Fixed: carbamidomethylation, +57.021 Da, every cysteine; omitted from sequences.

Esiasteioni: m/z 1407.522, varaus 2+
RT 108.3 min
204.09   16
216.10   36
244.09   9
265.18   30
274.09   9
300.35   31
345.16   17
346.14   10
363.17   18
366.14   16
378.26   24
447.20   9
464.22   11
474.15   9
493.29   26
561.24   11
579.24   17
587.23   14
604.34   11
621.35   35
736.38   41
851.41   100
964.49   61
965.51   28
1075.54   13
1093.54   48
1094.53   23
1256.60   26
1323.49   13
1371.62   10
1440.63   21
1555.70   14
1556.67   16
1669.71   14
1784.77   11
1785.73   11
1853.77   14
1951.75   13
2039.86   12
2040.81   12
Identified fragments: 851.41 [y7] | 964.49 [y8] | 1093.54 [y9] | 736.38 [y6] | 216.10 [b2] | 621.35 [y5] | 265.18 [y2] | 1256.60 [y10] | 493.29 [y4] | 378.26 [y3] | 1440.63 [y12-H3PO4] | 363.17 [b3] | 579.24 [b5] | 345.16 [b3-H2O] | 1669.71 [y14-H3PO4] | 1075.54 [y9-H2O] | 1951.75 [y16-H3PO4] | 561.24 [b5-H2O] | 604.34 [y5-NH3] | 1784.77 [y15-H3PO4] | 464.22 [b4] | 1371.62 [y11] | 346.14 [b3-NH3] | 244.09 [internal-DQ]
Top candidate: NTFTDWS(+79.97)DNDS(+79.97)DYEIDDQDLNK(+4.03) (prob. 0.99)
Molecular formula: C111H154[2H]4N28O54P2
Cleavages seen: 14 of 21
Protein match: La-related protein 1B (LARP1B, Q659C4)
Position in protein: 426-447
Precursor neutral mass: 2813.029 Da
Residues whose order the peaks leave open: N1-T2, W6-S11, N21-K22

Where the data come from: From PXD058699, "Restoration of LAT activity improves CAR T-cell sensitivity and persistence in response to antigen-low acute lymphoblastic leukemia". The sample under study is from Homo sapiens. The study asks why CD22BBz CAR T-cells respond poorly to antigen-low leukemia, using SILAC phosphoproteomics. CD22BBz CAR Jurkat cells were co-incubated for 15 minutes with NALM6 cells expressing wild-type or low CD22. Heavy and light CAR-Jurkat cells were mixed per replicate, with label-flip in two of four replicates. Conditions of this sample: strain: Jurkat (CD22BBz CAR clone) co-incubated with NALM6; material: cells; time: 15 min co-incubation; extract: phosphopeptides (TiO2 and Fe-NTA enrichment); fraction: high pH fraction 11. Digestion was done with trypsin. How were the spectra acquired? On Q Exactive HF-X, using HCD.